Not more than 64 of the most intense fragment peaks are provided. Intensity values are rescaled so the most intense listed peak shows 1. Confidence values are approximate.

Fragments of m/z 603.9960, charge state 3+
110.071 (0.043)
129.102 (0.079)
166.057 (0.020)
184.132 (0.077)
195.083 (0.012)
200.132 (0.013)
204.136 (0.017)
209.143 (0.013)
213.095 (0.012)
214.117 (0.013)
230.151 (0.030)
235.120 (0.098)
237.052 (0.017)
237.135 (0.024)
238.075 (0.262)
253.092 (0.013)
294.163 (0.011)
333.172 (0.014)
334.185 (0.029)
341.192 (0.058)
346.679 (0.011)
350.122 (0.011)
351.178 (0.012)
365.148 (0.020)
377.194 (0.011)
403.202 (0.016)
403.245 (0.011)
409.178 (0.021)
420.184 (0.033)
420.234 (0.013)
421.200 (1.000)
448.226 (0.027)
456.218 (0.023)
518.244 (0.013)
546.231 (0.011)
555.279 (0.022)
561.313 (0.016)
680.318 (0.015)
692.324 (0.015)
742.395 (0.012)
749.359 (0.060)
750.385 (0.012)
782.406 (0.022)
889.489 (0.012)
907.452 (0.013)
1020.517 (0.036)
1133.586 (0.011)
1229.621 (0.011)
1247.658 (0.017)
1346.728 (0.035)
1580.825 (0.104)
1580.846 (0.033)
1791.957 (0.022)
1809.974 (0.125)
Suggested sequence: TKPHVNIGTIGHVDHGK (prob. 99%)
Modified residues: none | Molecular formula: C79H128N26O23 | Monoisotopic mass: 1808.9646 Da | Intensity explained: 27% | Cleavages seen: 12 of 16 | Order not fixed by the main ion series: T1-K2, G8-I10, G16-K17
Peak annotations: precursor 1809.974, y15 1580.825, y1-H2O 129.102, y7 749.359, y3 341.192, Imm-H 110.071, y10 1020.517, y13 1346.728, b2 230.151, y4 456.218, y15-NH3++ 782.406, y5 555.279, y2 204.136, y12 1247.658, y14++ 742.395, y12-H2O 1229.621, y6++ 346.679, y11 1133.586

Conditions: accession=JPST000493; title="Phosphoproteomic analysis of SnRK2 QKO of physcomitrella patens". Experimental condition: organism: Physcomitrella patens. Proteins were digested with trypsin. Instrument = TripleTOF 5600.